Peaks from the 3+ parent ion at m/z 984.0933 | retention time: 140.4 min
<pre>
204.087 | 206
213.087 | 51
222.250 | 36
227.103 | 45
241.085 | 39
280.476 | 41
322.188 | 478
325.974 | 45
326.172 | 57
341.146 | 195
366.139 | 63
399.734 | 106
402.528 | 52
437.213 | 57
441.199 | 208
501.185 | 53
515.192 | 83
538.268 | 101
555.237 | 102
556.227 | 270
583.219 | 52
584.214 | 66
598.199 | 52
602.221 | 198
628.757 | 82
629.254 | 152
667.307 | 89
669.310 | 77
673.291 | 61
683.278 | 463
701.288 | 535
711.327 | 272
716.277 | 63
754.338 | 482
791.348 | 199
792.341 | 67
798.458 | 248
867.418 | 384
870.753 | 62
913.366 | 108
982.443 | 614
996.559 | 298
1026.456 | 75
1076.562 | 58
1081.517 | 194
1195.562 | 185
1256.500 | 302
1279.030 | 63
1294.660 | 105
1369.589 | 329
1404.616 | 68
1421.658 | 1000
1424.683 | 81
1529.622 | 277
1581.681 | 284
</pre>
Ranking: {"FDHDSVPDIDDIC[+57.0215]PENVDISETDFR": "99%"}
Formula: C125H184N32O49S | Error: -1.0 ppm | Intensity explained: 80% | Backbone bonds with an ion: 17 of 24 | Protein's organism: Homo sapiens | Order not fixed by the main ion series: F1-D4, P7-D8, P14-E15, F24-R25
Peak identities:
1421.658: y12
982.443: y8
701.288: b6
754.338: y6
322.188: y2
683.278: b6-H2O
867.418: y7
1369.589: b12
1256.500: b11
1581.681: y13
1529.622: b13
711.327: y12 2+
556.227: internal-PDIDD
441.199: internal-PDID
791.348: y13 2+
602.221: b5
341.146: internal-PEN
1081.517: y9
1195.562: y10
913.366: b8
555.237: internal-PENVD
538.268: y4
667.307: y5
515.192: b4
628.757: b11 2+
669.310: internal-PDIDDI
1026.456: b9
1404.616: y12-NH3
584.214: b5-H2O
673.291: a6
326.172: internal-PDI
437.213: y3
213.087: internal-PD
227.103: internal-PE

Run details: The sample under study is from Homo sapiens. The sample: strain: OVCAR433; material: exosomes from cell culture; health: epithelial ovarian cancer; method: Q Exactive LC-MS/MS. Spectra were acquired by HCD fragmentation.